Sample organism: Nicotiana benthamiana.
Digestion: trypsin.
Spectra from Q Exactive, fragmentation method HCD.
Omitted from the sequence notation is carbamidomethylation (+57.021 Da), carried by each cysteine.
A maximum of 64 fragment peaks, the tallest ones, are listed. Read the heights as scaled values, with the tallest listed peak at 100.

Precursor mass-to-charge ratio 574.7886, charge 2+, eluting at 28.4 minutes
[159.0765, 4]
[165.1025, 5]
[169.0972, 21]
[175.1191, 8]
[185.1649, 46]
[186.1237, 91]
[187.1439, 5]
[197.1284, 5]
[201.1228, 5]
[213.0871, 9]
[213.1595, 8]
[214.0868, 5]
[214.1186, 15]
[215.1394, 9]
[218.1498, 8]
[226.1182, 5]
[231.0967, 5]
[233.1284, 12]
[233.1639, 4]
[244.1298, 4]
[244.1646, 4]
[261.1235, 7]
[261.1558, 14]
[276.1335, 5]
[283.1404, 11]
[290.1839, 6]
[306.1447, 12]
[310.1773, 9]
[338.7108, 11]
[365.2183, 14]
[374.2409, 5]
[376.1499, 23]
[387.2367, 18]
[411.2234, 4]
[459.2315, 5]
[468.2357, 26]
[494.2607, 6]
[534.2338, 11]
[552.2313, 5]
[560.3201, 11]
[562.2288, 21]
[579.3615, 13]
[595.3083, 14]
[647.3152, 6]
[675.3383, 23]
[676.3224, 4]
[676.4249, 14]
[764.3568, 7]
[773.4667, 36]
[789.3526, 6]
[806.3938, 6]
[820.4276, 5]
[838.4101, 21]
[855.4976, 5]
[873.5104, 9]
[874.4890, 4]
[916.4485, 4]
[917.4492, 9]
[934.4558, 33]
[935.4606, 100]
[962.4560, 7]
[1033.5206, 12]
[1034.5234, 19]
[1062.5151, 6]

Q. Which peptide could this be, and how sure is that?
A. NVPYDWINK (0.99)

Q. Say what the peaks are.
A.
186.1237 → a2
214.1186 → b2
244.1298 → y2-NH3
261.1558 → y2
374.2409 → y3
376.1499 → internal PYD
459.2315 → y7-H2O++
468.2357 → y7++
560.3201 → y4
562.2288 → internal PYDW
675.3383 → y5
789.3526 → internal PYDWIN
838.4101 → y6
917.4492 → y7-H2O
935.4606 → y7
1034.5234 → y8